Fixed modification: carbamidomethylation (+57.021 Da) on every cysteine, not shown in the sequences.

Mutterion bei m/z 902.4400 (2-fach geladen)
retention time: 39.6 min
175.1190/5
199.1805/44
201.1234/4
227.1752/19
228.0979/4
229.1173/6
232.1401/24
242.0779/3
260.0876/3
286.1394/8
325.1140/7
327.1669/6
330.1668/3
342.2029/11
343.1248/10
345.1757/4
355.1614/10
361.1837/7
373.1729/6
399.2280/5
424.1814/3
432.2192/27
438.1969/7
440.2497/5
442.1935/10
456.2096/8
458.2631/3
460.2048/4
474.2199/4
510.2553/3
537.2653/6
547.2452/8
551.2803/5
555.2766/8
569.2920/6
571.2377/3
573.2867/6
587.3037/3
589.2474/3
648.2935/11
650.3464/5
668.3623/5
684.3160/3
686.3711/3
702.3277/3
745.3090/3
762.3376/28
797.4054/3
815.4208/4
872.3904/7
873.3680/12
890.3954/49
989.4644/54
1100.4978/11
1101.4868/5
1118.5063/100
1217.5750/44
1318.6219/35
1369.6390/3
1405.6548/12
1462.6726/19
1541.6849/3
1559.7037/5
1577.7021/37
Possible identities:
#1 ILDGSTVEVQNTDAEGR [99%]
PTMs: none; Molecular formula: C73H122N22O31; Matched intensity: 83%; Neutral mass: 1802.865 Da; Stretches of unproven order: none
Annotated peaks: y(1) 175.1190 | a(2) 199.1805 | TV internal 201.1234 | b(2) 227.1752 | LD internal 229.1173 | y(2) 232.1401 | DGS-H2O internal 242.0779 | DGS internal 260.0876 | LDG internal 286.1394 | TVE internal 330.1668 | b(3) 342.2029 | GSTV internal 345.1757 | y(3) 361.1837 | LDGS internal 373.1729 | b(4) 399.2280 | y(4) 432.2192 | y(5) 547.2452 | b(6)-H2O 569.2920 | b(6) 587.3037 | y(6) 648.2935 | b(7)-H2O 668.3623 | b(7) 686.3711 | y(7)-NH3 745.3090 | y(7) 762.3376 | b(8)-H2O 797.4054 | b(8) 815.4208 | y(8)-H2O 872.3904 | y(8)-NH3 873.3680 | y(8) 890.3954 | y(9) 989.4644 | y(10)-H2O 1100.4978 | y(10)-NH3 1101.4868 | y(10) 1118.5063 | y(11) 1217.5750 | y(12) 1318.6219 | y(13) 1405.6548 | y(14) 1462.6726 | y(15)-H2O 1559.7037 | y(15) 1577.7021

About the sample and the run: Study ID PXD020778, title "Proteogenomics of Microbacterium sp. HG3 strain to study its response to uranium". Sample from Microbacterium sp. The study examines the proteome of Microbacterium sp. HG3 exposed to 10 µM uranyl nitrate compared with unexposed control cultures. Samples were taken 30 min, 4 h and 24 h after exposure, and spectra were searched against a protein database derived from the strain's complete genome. Sample conditions: strain: HG3. Peptides were produced with trypsin as the protease. Source instrument: Q Exactive HF.